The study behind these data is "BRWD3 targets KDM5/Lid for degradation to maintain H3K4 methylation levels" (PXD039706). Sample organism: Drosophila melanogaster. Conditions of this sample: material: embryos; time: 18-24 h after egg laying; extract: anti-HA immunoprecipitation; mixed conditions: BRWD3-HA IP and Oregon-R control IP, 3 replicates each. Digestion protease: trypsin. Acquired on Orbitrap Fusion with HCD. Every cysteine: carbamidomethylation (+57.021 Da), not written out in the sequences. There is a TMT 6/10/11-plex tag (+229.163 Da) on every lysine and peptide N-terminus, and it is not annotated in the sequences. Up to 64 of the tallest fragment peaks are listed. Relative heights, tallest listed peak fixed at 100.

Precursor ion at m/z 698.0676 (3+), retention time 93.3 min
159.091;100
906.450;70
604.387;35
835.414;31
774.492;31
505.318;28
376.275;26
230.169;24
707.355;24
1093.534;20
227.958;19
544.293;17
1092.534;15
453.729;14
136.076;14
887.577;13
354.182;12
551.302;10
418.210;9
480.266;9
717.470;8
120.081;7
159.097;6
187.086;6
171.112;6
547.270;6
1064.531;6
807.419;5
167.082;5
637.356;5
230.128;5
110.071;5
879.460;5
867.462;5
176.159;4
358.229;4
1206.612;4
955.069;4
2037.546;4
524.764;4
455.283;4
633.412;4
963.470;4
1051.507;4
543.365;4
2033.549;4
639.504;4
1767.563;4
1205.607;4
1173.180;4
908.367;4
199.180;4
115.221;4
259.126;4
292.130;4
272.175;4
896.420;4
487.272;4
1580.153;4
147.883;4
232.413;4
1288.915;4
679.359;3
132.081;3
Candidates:
1. QEGYQAWIIGIVEK, 99%
Chemical formula: C92[13C]8H156N20[15N]2O26 | Calculated monoisotopic mass: 2091.1770 Da | Explained intensity: 69% | Backbone bonds with an ion: 13 of 13 | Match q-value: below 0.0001 | Protein: Inactive selenide, water dikinase-like protein (Sps1, O18373) | Residues the ladder does not order: none
Peak annotations: 136.076 -> imm Y; 159.091 -> imm W; 171.112 -> int IG; 230.169 -> whole tag; 292.130 -> int YQ; 358.229 -> b_1; 376.275 -> y_1; 487.272 -> b_2; 505.318 -> y_2; 544.293 -> b_3; 604.387 -> y_3; 679.359 -> a_4; 707.355 -> b_4; 717.470 -> y_4; 774.492 -> y_5; 807.419 -> a_5; 835.414 -> b_5; 887.577 -> y_6; 906.450 -> b_6; 1064.531 -> a_7; 1092.534 -> b_7; 1093.534 -> b_7 iso1; 1205.607 -> b_8; 1206.612 -> b_8 iso1